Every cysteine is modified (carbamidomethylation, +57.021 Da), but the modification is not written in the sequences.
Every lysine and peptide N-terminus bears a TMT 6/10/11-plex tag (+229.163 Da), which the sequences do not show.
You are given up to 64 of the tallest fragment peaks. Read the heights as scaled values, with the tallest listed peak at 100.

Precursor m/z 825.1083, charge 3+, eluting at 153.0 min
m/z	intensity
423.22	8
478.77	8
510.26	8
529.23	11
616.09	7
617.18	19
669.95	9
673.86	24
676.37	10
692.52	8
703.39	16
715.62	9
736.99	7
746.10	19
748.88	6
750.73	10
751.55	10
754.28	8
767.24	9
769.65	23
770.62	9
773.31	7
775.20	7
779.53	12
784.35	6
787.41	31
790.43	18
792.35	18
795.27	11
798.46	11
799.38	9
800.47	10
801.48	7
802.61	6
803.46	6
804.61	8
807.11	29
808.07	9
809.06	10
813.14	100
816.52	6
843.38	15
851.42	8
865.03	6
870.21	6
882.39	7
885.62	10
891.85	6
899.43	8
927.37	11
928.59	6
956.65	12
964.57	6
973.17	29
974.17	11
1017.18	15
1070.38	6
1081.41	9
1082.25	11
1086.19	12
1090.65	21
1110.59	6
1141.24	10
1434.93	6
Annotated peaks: [(529.23, "y4+"), (676.37, "y5+ +F"), (790.43, "y6+ +N"), (927.37, "y7+ +H"), (1090.65, "y8+ +Y"), (715.62, "b5+"), (843.38, "b6+ +Q"), (956.65, "b7+ +I"), (692.52, "b11++"), (899.43, "b14++ +YHN"), (973.17, "b15++ +F"), (1086.19, "b17++ +PE"), (773.31, "y6-NH3+"), (807.11, "y13-H2O++"), (1141.24, "b18-H2O++")]
First choice: TDVAVQIISNIYHNFPEQR - 99%
PTMs: only the fixed ones
Protein: RNA helicase aquarius (AQR, O60306)
Residues: 830-848
Protein's organism: Homo sapiens
Neutral mass: 2472.303 Da
Residues whose order the peaks leave open: T1-V5, I8-I11, P16-E17, Q18-R19

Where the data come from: The sample analysed here came from Homo sapiens. Cell lysates digested, acetyl-lysine peptides enriched with an antibody, TMT-10plex labelled with a pooled bridge channel, analysed by LC-MS/MS on an Orbitrap Fusion. The protein sample was treated with trypsin for digestion. MS2 spectra: CID, acquired on Orbitrap Fusion. Expect fragment mass errors of up to 0.5 m/z.